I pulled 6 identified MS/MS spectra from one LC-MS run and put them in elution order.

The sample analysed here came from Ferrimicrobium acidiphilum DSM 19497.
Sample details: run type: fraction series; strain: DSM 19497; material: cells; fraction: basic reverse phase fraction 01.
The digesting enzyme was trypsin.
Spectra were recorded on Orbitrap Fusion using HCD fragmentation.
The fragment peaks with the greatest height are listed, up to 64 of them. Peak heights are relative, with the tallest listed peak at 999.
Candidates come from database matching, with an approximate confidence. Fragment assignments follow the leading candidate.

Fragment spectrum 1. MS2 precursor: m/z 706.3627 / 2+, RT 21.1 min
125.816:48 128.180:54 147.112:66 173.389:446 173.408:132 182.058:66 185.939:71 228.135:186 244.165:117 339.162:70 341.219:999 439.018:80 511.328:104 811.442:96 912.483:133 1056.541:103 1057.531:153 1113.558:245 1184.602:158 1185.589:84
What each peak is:
| m/z | ion |
|---|---|
| 147.112 | y1 +K |
| 244.165 | y2 +P |
| 341.219 | y3 +P |
| 511.328 | y5 +GI |
| 811.442 | y8 +ANN[Deamidated] |
| 912.483 | y9 +T |
| 1056.541 | y11 +GS |
| 1113.558 | y12 +G |
| 1184.602 | y13 +A |
| 228.135 | b2 +IN |
| 339.162 | b4-NH3 |
Possible peptides: {"INAGGSTANN[Deamidated]GIPPK": "90%", "INAGGSTAN[Deamidated]NGIPPK": "10%"}
The fragments leave the site open.
Elemental formula: C59H98N18O22
Precursor mass error: +0.4 ppm
Cleavages seen: 9 of 14

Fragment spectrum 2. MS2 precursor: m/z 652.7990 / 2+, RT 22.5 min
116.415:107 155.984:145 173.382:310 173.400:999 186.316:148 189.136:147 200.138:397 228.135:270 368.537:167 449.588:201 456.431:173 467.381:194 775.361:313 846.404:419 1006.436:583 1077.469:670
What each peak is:
| m/z | ion |
|---|---|
| 775.361 | y6 |
| 846.404 | y7 +A |
| 1006.436 | y8 +C[Carbamidomethyl] |
| 1077.469 | y9 +A |
| 228.135 | b2 +NL |
| 200.138 | a2 |
Possible peptides: {"NLAC[Carbamidomethyl]ADDIEQR": "90%"}
Elemental formula: C51H85N17O21S
Precursor mass error: +0.6 ppm
Cleavages seen: 4 of 10

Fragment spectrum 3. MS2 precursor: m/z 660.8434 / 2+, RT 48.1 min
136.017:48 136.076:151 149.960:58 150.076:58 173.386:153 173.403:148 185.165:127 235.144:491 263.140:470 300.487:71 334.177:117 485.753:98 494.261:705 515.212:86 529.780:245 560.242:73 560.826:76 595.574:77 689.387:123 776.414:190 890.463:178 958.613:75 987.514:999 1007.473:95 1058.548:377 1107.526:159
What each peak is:
| m/z | ion |
|---|---|
| 689.387 | y6 |
| 776.414 | y7 +S |
| 890.463 | y8 +N |
| 987.514 | y9 +P |
| 494.261 | y9(2+) |
| 1058.548 | y10 +A |
| 529.780 | y10(2+) |
| 263.140 | b2 +VY |
| 334.177 | b3 +A |
| 235.144 | a2 |
| 515.212 | PNSTD internal |
| 136.076 | Imm-Y |
Possible peptides: {"VYAPNSTDVINK": "90%"}
Elemental formula: C58H93N15O20
Precursor mass error: +0.1 ppm
Cleavages seen: 5 of 11

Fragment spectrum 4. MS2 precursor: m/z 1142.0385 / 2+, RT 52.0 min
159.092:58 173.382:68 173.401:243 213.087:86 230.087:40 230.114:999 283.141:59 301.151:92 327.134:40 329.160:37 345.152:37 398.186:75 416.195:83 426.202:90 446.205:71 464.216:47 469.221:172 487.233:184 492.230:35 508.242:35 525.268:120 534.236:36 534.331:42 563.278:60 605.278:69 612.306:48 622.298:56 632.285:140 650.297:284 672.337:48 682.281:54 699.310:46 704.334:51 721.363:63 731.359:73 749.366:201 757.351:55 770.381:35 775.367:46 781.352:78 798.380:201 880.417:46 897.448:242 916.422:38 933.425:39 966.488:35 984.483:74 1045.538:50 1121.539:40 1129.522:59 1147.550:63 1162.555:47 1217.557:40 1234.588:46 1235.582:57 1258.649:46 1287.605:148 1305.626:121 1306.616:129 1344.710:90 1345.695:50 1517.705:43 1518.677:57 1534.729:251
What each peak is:
| m/z | ion |
|---|---|
| 230.114 | y2 +PN |
| 301.151 | y3 +A |
| 1162.555 | y11 |
| 1534.729 | y15 |
| 345.152 | b3 +SAW |
| 416.195 | b4 +A |
| 487.233 | b5 +A |
| 650.297 | b6 +Y |
| 749.366 | b7 +V |
| 1121.539 | b11 |
| 213.087 | y2-NH3 |
| 283.141 | y3-H2O |
| 933.425 | y9-NH3 |
| 1517.705 | y15-NH3 |
| 398.186 | b4-H2O |
| 469.221 | b5-H2O |
| 632.285 | b6-H2O |
| 731.359 | b7-H2O |
| 622.298 | a6 |
| 327.134 | PDN internal |
| 329.160 | AWA internal |
| 426.202 | PDNV internal |
| 492.230 | WAAY internal |
| 525.268 | PDNVV internal |
| 612.306 | PDNVVS internal |
| 159.092 | Imm-W |
Possible peptides: {"SAWAAYVPGAFPDNVVSYSAPN": "90%"}
Elemental formula: C106H147N25O32
Precursor mass error: -0.9 ppm
Cleavages seen: 8 of 21

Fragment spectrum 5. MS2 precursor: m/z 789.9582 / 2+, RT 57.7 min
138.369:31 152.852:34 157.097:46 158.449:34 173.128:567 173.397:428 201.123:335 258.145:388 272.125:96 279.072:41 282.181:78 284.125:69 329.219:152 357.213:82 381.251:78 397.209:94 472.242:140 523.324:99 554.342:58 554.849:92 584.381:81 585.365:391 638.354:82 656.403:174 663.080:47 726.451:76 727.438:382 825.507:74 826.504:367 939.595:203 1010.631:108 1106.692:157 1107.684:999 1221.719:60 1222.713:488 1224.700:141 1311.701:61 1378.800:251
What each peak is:
| m/z | ion |
|---|---|
| 585.365 | y5 |
| 656.403 | y6 +A |
| 727.438 | y7 +A |
| 826.504 | y8 +V |
| 939.595 | y9 +L |
| 1010.631 | y10 +A |
| 1107.684 | y11 +P |
| 554.342 | y11(2+) |
| 1222.713 | y12 +D |
| 1378.800 | y14 +GV |
| 201.123 | b2 +TV |
| 258.145 | b3 +G |
| 357.213 | b4 +V |
| 472.242 | b5 +D |
| 173.128 | a2 |
| 329.219 | a4 |
| 157.097 | VG internal |
| 272.125 | GVD internal |
| 282.181 | PAL internal |
| 284.125 | DPA internal |
| 381.251 | PALV internal |
| 397.209 | DPAL internal |
| 523.324 | PALVAA internal |
Possible peptides: {"TVGVDPALVAAPQ[Deamidated]VIK": "95%"}
Elemental formula: C72H123N17O22
Precursor mass error: -0.6 ppm
Cleavages seen: 10 of 15

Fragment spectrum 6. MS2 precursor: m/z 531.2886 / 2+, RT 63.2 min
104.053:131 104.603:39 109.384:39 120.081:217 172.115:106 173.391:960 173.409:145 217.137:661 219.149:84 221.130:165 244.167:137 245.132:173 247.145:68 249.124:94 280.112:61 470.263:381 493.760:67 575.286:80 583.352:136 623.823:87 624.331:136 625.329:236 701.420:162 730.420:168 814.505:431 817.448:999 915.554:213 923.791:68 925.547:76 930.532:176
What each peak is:
| m/z | ion |
|---|---|
| 244.167 | y2 +PK |
| 470.263 | y4 +PE |
| 583.352 | y5 +L |
| 730.420 | y6 +F |
| 817.448 | y7 +S |
| 930.532 | y8 +L |
| 245.132 | b2 +ML |
| 217.137 | a2 |
| 104.053 | Imm-M |
| 120.081 | Imm-F |
Possible peptides: {"MLSFLPEPK": "99%"}
Elemental formula: C50H80N10O13S
Precursor mass error: -0.1 ppm
Cleavages seen: 6 of 8